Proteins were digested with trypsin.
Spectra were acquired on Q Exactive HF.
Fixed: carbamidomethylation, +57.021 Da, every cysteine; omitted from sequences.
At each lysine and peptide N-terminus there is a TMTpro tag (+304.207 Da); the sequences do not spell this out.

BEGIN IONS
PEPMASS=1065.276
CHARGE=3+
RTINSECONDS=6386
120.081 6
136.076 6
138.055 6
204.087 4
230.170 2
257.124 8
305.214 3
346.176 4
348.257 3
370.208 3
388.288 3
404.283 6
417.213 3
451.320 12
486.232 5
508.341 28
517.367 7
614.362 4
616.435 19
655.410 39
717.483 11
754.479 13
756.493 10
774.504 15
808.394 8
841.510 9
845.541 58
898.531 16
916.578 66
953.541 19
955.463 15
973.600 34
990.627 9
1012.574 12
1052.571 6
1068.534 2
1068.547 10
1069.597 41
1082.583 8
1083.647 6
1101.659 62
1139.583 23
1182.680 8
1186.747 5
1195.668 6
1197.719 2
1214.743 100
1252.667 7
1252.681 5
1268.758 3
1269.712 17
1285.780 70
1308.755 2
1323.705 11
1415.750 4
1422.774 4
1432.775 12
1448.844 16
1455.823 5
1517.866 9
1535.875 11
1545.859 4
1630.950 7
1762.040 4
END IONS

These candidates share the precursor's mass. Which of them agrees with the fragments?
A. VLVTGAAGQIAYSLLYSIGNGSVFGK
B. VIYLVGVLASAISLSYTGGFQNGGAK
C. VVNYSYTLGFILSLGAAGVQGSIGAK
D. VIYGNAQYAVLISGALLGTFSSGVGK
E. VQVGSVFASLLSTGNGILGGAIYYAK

Candidate A. Matched b and y ions stand at 26 for A, 4 for B, 2 for C, 4 for D and 2 for E.

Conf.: 0.99
Annotated peaks: imm F = 120.081, imm Y = 136.076, int(AGQ) = 257.124, whole tag = 305.214, int(AGQI) = 370.208, b1 = 404.283, y1 = 451.320, y2 = 508.341, b2 = 517.367, b3 = 616.435, y3 = 655.410, b4 = 717.483, y4 = 754.479, b5-H2O = 756.493, b5 = 774.504, y5 = 841.510, b6 = 845.541, y6 = 898.531, b7 = 916.578, b8 = 973.600, y7 = 1012.574, y8-NH3 = 1052.571, y8 = 1069.597, b9-H2O = 1083.647, b9 = 1101.659, y9 = 1182.680, a10 = 1186.747, b10-NH3 = 1197.719, b10 = 1214.743, y10-NH3 = 1252.681, b11-NH3 = 1268.758, y10 = 1269.712, b11 = 1285.780, y11-NH3 = 1415.750, y11 = 1432.775, b12 = 1448.844, b13-H2O = 1517.866, b13 = 1535.875, y12 = 1545.859, b14-H2O = 1630.950, b15 = 1762.040